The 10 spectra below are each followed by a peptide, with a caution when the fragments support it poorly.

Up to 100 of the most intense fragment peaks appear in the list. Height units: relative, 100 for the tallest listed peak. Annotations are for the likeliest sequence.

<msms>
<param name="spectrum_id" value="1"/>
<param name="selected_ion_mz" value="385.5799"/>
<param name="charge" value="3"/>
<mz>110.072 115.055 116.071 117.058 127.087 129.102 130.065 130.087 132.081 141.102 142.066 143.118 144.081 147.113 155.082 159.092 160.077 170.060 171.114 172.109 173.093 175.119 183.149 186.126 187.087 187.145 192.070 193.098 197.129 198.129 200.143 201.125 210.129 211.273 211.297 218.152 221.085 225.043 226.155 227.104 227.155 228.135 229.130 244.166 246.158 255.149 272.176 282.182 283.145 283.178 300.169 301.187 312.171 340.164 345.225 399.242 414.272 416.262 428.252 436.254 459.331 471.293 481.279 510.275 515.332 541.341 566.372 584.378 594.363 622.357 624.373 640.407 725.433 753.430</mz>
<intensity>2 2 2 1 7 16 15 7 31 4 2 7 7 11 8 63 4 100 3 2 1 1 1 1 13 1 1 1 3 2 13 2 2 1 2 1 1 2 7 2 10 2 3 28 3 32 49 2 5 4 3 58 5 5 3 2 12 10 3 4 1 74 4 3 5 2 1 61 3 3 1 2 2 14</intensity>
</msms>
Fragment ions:
172.11  y1-17
200.14  b2
229.13  y2-17
246.16  y2
345.23  y3
399.24  y4-17
416.26  y4
428.25  b4
515.33  y5
541.34  b5
640.41  b6
Putative peptide: KADILVVAVGR(me)
Posterior probability: 0.40
Other candidates: none

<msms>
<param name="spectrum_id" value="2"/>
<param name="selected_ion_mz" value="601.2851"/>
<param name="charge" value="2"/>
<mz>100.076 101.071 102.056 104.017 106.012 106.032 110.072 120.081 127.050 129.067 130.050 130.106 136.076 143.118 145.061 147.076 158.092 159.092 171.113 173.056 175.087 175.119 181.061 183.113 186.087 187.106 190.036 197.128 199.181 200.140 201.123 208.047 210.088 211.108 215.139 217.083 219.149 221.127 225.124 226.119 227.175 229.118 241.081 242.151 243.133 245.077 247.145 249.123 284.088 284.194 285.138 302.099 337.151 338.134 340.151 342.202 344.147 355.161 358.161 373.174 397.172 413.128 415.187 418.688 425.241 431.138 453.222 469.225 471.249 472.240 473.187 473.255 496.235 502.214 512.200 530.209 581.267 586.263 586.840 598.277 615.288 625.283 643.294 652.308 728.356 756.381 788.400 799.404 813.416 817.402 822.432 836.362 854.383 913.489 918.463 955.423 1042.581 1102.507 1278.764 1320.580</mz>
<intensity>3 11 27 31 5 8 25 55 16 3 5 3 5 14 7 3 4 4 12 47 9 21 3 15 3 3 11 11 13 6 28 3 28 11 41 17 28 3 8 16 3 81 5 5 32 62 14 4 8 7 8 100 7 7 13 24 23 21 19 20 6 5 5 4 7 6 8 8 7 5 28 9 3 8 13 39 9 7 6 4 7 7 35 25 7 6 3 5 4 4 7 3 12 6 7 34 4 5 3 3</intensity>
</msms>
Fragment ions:
101.07  immonium Q
120.08  immonium F
136.08  immonium Y
158.09  y1-17
159.09  immonium W
175.12  y1
219.15  a2
247.15  b2
418.69  y6-18^2+
581.27  y4
652.31  y5
836.36  y6-18
854.38  y6
955.42  y7
1102.51  y8
Putative peptide: VFTW(ox)AQYDR
Posterior probability: 0.75
Other candidates: none

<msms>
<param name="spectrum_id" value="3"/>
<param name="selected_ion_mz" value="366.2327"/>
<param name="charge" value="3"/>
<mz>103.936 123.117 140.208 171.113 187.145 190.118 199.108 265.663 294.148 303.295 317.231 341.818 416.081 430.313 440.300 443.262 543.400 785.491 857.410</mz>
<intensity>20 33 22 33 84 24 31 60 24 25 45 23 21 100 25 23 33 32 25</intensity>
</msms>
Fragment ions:
171.11  a2
199.11  b2
317.23  y2
430.31  y3
543.40  y4
785.49  y6
Putative peptide: PTINQLIR(me)K
Posterior probability: 0.90
Other candidates: none
Order not shown by the fragments: P1-T2, N4-Q5, R8-K9

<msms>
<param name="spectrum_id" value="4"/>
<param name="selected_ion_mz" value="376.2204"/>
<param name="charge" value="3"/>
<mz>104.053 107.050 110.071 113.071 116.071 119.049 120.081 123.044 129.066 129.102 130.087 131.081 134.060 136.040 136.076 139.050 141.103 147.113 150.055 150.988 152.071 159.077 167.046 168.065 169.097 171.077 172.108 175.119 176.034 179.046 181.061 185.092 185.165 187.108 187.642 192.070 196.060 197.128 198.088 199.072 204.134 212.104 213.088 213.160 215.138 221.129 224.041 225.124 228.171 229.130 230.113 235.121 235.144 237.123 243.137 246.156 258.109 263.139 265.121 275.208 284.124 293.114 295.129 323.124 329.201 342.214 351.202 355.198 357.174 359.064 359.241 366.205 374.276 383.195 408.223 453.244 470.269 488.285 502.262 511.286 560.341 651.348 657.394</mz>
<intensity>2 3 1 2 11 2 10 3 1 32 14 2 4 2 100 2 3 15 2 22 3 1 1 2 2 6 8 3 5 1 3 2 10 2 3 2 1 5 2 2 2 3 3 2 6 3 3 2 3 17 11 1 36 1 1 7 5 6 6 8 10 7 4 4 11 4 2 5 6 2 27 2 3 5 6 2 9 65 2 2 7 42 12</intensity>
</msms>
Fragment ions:
129.10  y1-18
130.09  y1-17
147.11  y1
187.64  y3^2+
230.11  a2
258.11  b2
275.21  y2
329.20  y6^2+
357.17  b3
374.28  y3
560.34  y5
657.39  y6
Putative peptide: NE(me)VLPADVKK
Posterior probability: 0.85
Other candidates: none
Order not shown by the fragments: N1-E2, A6-D7

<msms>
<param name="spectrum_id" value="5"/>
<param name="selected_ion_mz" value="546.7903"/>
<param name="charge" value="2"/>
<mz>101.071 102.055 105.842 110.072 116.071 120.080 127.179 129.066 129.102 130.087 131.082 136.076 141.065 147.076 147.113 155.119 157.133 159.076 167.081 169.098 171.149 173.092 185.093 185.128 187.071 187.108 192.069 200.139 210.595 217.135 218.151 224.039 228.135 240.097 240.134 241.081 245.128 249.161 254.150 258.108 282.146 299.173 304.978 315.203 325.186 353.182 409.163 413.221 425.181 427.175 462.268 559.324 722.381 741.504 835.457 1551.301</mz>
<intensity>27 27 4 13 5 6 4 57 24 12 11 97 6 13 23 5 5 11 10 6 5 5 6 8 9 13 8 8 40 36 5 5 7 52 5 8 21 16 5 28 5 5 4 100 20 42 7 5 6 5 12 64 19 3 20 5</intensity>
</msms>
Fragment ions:
101.07  immonium Q
102.06  a1
120.08  immonium F
129.10  y1-18
130.09  y1-17
136.08  immonium Y
147.11  y1
169.10  internal PA
200.14  y2-18
217.14  internal PF-28
218.15  y2
240.10  b2-18
241.08  b2-17
245.13  internal PF
258.11  b2
315.20  y3
353.18  b3-18
413.22  internal PFPA
462.27  y4
559.32  y5
722.38  y6
835.46  y7
Putative peptide: EQLYPFPAK
Posterior probability: 0.99
Other candidates: none
Termini: one end was not made by the enzyme | Order not shown by the fragments: E1-Q2

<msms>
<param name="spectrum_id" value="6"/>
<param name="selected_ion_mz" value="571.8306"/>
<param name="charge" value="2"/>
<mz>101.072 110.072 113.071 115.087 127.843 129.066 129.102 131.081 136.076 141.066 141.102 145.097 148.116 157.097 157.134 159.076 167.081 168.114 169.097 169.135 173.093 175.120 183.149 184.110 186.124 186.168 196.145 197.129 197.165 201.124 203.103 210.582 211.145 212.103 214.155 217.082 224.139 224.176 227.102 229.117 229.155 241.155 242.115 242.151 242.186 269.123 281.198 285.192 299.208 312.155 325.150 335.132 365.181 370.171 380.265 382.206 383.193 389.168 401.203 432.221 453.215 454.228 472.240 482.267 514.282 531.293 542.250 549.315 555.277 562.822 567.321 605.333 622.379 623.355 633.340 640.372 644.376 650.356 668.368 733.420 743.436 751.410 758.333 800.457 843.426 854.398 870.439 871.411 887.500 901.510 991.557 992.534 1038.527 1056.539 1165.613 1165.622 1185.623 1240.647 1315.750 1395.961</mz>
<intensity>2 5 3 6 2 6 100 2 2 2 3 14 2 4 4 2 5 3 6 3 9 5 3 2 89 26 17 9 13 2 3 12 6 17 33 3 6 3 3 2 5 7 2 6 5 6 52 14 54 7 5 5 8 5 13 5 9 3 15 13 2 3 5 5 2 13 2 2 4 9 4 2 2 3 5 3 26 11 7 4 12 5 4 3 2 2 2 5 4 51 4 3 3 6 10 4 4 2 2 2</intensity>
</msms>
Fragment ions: no ion series assigned
Putative peptide: not identified

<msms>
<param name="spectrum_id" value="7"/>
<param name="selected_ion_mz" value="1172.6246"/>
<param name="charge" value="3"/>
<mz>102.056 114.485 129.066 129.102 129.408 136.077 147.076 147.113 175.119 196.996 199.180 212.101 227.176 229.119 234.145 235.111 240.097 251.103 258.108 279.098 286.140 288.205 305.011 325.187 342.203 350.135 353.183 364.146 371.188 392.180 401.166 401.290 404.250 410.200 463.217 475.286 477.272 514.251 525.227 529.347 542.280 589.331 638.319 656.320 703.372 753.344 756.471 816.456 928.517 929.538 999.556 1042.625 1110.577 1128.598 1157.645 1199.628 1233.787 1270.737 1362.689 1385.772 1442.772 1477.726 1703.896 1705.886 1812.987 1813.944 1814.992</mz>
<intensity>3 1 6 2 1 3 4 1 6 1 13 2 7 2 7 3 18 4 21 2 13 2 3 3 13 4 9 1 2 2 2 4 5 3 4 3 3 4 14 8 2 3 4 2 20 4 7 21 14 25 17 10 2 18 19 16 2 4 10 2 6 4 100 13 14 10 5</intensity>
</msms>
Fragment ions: no ion series assigned
Putative peptide: no confident match

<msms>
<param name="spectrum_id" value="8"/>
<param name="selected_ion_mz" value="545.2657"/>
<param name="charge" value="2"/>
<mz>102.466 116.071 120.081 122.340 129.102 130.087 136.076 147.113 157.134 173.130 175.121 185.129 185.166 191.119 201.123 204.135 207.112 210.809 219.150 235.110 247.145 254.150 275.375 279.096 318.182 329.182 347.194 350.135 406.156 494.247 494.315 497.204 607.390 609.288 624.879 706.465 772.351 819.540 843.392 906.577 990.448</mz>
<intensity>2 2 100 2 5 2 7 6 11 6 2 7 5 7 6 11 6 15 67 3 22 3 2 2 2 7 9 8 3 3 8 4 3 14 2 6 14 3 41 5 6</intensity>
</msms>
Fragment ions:
120.08  immonium F
129.10  y1-18
130.09  y1-17
136.08  immonium Y
147.11  y1
204.14  y2
207.11  internal AY-28
219.15  a2
235.11  internal AY
247.15  b2
279.10  internal YD
318.18  b3
329.18  y3-18
347.19  y3
350.14  internal AYD
497.20  internal FAYD
609.29  y5
772.35  y6
843.39  y7
990.45  y8
Putative peptide: VFAYDFE(me)GK
Posterior probability: 0.90
Other candidates: none
Order not shown by the fragments: D5-F6

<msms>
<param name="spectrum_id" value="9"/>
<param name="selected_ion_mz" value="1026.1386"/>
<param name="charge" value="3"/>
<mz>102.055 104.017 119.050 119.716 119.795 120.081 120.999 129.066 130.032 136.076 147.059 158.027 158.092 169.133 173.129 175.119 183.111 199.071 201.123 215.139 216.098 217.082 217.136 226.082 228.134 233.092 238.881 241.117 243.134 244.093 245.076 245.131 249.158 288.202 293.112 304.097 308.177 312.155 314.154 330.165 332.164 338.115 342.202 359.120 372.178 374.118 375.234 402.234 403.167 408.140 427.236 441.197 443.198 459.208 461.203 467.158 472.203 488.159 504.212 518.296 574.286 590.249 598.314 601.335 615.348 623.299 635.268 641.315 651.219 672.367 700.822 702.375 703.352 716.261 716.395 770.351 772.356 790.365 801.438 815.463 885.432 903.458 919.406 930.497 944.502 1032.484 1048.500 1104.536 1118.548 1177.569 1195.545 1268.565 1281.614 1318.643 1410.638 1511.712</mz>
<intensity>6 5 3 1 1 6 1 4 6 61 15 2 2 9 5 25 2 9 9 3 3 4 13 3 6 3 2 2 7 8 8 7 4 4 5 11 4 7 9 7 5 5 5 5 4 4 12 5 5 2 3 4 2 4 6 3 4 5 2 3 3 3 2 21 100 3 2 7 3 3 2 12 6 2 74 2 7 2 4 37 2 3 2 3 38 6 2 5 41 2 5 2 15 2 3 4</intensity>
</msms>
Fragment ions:
102.06  immonium E
136.08  immonium Y
158.09  y1-17
173.13  internal SL-28
175.12  y1
183.11  internal SL-18
199.07  internal ES-18
201.12  internal SL
215.14  internal LE-28
216.10  internal NE-28
217.08  internal ES
217.14  a2
226.08  internal NE-18
228.13  internal LN
241.12  internal PE[+14.0157]
243.13  internal LE
244.09  internal NE
245.08  internal ED
245.13  b2
288.20  y2
293.11  internal EY
304.10  internal C[+71.0371]E
308.18  y5^2+
312.16  internal SLE-18
314.15  b3-18
330.17  internal SLE
332.16  b3
338.12  internal YC[+71.0371]
359.12  internal NED
372.18  internal LEE
374.12  internal EDE
375.23  y3
403.17  internal C[+71.0371]EV
408.14  internal DEY
427.24  b4-18
459.21  internal SLEE
461.20  internal MSLE
467.16  internal EYC[+71.0371]
472.20  internal LNED
488.16  internal NEDE
504.21  internal C[+71.0371]EVT
518.30  y4
574.29  b5
598.31  y5-17
615.35  y5
641.32  y10^2+
716.40  y6
772.36  b7-18
790.37  b7
815.46  y7
885.43  b8-18
903.46  b8
944.50  y8
1032.48  b9
1118.55  y9
1195.55  b10
1281.61  y10
1410.64  y11
Putative peptide: IMSLEESLEYLNEDEYC[+71.0371]EVTPE[+14.0157]SIR
Posterior probability: 0.40
Other candidates: none

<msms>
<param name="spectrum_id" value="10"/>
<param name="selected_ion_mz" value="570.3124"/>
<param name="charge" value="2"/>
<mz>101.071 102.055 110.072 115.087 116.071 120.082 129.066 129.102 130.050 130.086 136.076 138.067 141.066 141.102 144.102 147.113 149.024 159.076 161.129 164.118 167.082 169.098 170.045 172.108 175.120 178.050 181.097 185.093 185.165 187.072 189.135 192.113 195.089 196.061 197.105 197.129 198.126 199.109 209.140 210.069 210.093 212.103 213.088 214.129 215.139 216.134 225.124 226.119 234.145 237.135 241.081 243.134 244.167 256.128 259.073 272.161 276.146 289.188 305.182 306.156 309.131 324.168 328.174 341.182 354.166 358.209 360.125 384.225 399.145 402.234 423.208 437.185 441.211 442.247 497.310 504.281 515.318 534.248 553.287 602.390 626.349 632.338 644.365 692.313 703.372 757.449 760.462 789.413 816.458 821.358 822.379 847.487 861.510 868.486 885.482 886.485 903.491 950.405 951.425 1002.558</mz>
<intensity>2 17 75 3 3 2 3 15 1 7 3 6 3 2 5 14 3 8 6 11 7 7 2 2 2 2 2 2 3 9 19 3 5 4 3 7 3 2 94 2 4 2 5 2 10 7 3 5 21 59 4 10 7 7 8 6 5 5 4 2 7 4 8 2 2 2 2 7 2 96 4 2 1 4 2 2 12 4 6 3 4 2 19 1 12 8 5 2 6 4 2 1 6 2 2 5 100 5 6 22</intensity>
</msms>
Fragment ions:
101.07  immonium Q
110.07  immonium H
172.11  y1-17
189.14  y1
209.14  a2
237.14  b2
272.16  internal SIA
306.16  b3-18
324.17  b3
504.28  y4
632.34  y5
703.37  y6
816.46  y7
885.48  y8-18
903.49  y8
1002.56  y9
Putative peptide: HVSIAQLSDR(me)
Posterior probability: 0.90
Other candidates: none
Order not shown by the fragments: L7-D9

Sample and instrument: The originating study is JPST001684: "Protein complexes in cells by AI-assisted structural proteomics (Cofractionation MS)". The sample originates from Bacillus subtilis subsp. subtilis str. 168. The peptides result from digestion with trypsin. The mass spectrometer used for acquisition was Q Exactive.